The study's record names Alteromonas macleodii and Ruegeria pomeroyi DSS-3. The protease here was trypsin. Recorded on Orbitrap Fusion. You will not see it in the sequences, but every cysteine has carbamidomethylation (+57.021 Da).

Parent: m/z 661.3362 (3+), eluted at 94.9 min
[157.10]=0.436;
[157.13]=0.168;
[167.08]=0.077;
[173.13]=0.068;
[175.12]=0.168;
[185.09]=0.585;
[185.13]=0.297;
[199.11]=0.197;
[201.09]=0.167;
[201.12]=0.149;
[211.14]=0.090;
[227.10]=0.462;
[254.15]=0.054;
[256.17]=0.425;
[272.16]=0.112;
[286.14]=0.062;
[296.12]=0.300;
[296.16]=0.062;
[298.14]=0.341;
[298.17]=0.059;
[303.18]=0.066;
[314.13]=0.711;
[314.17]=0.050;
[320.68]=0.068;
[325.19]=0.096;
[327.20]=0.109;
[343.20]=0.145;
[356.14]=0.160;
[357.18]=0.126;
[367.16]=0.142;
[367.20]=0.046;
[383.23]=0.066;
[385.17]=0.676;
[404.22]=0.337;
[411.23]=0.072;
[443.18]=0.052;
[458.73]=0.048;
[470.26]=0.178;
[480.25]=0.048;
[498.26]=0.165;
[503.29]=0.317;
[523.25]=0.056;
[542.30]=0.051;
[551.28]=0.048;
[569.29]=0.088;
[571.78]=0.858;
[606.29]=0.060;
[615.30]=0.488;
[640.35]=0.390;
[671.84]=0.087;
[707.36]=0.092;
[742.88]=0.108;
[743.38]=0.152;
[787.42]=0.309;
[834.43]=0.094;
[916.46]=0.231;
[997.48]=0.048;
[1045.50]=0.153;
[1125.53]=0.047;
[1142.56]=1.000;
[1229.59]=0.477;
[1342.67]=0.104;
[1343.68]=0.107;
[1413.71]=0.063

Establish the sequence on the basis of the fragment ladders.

The neutral mass is 1980.987 Da for the 3+ precursor at m/z 661.3362.

y ladder from the C-terminus, baseline water + proton = 19.018:
y1 175.12: +156.10 = R
y2 303.18: +128.06 = Q
y3 404.22: +101.04 = T
y4 503.29: +99.07 = V
y5 640.35: +137.06 = H
y6 787.42: +147.07 = F
y7 916.46: +129.04 = E
y8 1045.50: +129.04 = E
y9 1142.56: +97.06 = P
y10 1229.59: +87.03 = S
y12 1413.71: +184.12 = a mass that would fit A + L/I
From the last y ion to the intact peptide (MH+): 568.28 = an unassigned stretch

Reading the b ions from the N-terminus, with a proton (1.007) as the start:
b2 185.09: +184.08 = a mass that would fit P + S
b3 314.13: +129.04 = E
b4 385.17: +71.04 = A
b5 498.26: +113.09 = L/I
b6 569.29: +71.03 = A

That gives <gap 184.08>EALA<gap 184.12>SPEEFHVTQR; these steps do not settle the rest. Any L could be I.

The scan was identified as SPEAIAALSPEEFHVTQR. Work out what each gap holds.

The gap of 184.08 is SP, calculated 184.085.
The gap of 184.12 is AL, calculated 184.121.
Its calculated mass is 1980.991 Da, and the precursor gives 1980.987.

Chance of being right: 99%
Fragment assignments: 157.10: a2, 157.13: internal-AI-CO, 167.08: b2-H2O, 173.13: internal-LS-CO, 175.12: y1, 185.09: b2, 185.13: internal-AI, 199.11: internal-PE-CO, 201.09: internal-EA, 201.12: internal-LS, 227.10: internal-PE, 254.15: internal-ALS-H2O, 256.17: internal-AIA, 272.16: internal-ALS, 286.14: a3, 296.12: b3-H2O, 296.16: internal-EAI-H2O, 298.14: internal-PEA, 298.17: internal-LSP, 303.18: y2, 314.13: b3, 314.17: internal-EAI, 320.68: y5^2, 327.20: internal-AIAA, 343.20: internal-AALS, 356.14: internal-PEE, 357.18: a4, 367.16: b4-H2O, 385.17: b4, 404.22: y3, 411.23: internal-PEAI, 443.18: internal-SPEE, 458.73: y7^2, 470.26: a5, 480.25: b5-H2O, 498.26: b5, 503.29: y4, 523.25: y8^2, 551.28: b6-H2O, 569.29: b6, 571.78: y9^2, 606.29: y10-H2O^2, 615.30: y10^2, 640.35: y5, 671.84: y11^2, 707.36: y12^2, 742.88: y13^2, 743.38: y13^2 iso1, 787.42: y6, 916.46: y7, 1045.50: y8, 1125.53: y9-NH3, 1142.56: y9, 1229.59: y10, 1413.71: y12